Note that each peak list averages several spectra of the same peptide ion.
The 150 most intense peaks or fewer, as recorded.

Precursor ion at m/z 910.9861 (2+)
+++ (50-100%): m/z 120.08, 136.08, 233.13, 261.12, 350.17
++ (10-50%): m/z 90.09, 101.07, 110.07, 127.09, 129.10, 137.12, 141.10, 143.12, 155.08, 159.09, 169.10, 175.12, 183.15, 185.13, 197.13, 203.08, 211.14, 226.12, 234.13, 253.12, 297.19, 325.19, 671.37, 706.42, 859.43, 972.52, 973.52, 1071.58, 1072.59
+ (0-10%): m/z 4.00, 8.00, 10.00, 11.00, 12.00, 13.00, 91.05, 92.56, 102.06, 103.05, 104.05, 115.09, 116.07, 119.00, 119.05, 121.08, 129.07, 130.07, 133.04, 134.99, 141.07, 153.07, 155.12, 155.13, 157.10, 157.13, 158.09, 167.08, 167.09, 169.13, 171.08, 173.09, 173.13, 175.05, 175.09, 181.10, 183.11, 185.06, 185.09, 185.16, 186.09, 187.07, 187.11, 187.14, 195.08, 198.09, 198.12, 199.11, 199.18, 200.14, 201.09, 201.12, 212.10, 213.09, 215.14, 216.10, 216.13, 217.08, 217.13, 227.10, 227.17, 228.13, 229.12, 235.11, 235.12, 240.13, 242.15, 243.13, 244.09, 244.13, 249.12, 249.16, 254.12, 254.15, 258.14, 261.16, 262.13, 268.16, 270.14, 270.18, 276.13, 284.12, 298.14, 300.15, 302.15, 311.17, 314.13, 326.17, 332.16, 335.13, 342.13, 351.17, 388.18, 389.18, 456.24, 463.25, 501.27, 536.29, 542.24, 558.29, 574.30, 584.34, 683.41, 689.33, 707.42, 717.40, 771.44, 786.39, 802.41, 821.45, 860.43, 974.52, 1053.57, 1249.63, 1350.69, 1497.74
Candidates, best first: {"AMVSKGDLGLVIACLPYA": "99%"}
Modified residues: none | Elemental formula: C82H137N19O23S2 | Calculated mass: 1819.9576 Da | Share of listed intensity explained: 25% | Backbone bonds with an ion: 12 of 17 | Protein's organism: Escherichia coli | Order not fixed by the main ion series: A1-M2, K5-G6, I12-C14, Y17-A18
Ions assigned: 104.05 imm(M); 136.08 imm(Y); 175.09 a2; 203.08 b2; 235.11 y2-H2O; 253.12 y2; 254.12 y2 M+1; 270.18 int. GLV; 302.15 b3; 332.16 y3-H2O; 350.17 y3; 351.17 y3 M+1; 388.18 int. SKGD; 389.18 b4; 463.25 y4; 536.29 b11²⁺; 574.30 b6; 689.33 b7; 802.41 b8; 859.43 b9; 860.43 b9 M+1; 972.52 b10; 973.52 b10 M+1; 974.52 b10 M+2; 1053.57 b11-H2O; 1071.58 b11; 1072.59 b11 M+1

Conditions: The sample originates from Escherichia coli. Ions fragmented via HCD.